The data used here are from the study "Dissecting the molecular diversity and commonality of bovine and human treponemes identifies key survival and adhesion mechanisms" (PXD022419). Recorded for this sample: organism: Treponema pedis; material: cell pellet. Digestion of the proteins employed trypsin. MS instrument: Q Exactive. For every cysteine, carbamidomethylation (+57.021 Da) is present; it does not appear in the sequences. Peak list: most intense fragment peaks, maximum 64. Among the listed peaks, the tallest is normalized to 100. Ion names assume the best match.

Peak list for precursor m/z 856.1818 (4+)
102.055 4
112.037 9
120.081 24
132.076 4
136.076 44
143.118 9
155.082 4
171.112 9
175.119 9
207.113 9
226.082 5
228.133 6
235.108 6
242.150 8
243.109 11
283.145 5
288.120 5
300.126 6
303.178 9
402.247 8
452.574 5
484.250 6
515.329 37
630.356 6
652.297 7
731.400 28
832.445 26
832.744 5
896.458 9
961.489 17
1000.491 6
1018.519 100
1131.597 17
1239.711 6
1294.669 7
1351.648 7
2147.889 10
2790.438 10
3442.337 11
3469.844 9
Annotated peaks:
ion	m/z
y1+	175.12
y2+	303.18
y3+	402.25
y4+	515.33
y5+	630.36
y6+	731.40
y7+	832.45
y8+	961.49
y9+	1018.52
y10+	1131.60
b2+	171.11
b5+	484.25
b9+	896.46
b13+	1294.67
y9-H2O+	1000.49
b7-NH3+	652.30
a2+	143.12
int SF-CO	207.11
int LN	228.13
int SF	235.11
int IQ	242.15
int NQ	243.11
int TEG	288.12
Imm-E	102.06
Imm-F	120.08
Imm-Y	136.08
First choice: GLNQAGQNIQNGVSFIQATEGYLGETTDIVQR (0.90)
Formula: C146H233N43O52
Calculated mass: 3420.6910 Da
Share of listed intensity explained: 81%
Bond coverage: 14 of 31
Measured neutral mass: 3420.698 Da
Residues the ladder does not order: G1-L2, N3-A5, G6-I9, Q10-V13, S14-Y22